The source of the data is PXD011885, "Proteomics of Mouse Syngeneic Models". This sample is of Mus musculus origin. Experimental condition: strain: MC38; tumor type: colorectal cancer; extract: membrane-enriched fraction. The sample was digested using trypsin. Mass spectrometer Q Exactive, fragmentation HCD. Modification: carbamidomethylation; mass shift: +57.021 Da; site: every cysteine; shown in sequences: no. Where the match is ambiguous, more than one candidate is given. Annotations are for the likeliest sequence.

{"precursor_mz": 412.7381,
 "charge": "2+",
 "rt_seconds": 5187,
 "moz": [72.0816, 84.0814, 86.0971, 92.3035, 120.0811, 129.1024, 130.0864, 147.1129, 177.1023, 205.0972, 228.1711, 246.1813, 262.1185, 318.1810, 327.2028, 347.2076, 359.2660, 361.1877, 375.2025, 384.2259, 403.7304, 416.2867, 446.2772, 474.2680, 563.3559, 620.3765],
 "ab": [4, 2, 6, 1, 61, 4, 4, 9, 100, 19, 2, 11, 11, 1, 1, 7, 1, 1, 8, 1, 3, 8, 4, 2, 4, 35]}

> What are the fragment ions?
y1 +K: 147.1129
y2 +V: 246.1813
y3 +L: 359.2660
y4 +G: 416.2867
y5 +F: 563.3559
y6 +G: 620.3765
y7(2+) +F: 384.2259
b2 +GF: 205.0972
b3 +G: 262.1185
y1-18: 129.1024
y1-17: 130.0864
y2-18: 228.1711
a2: 177.1023
parent-18(2+): 403.7304
int. FGL: 318.1810
int. GFGL: 375.2025
V immonium: 72.0816
K-17 immonium: 84.0814
L/I immonium: 86.0971
F immonium: 120.0811

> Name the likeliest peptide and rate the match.
GFGFGLVK, 0.99

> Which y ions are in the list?
y1, y2, y3, y4, y5, y6 and y7.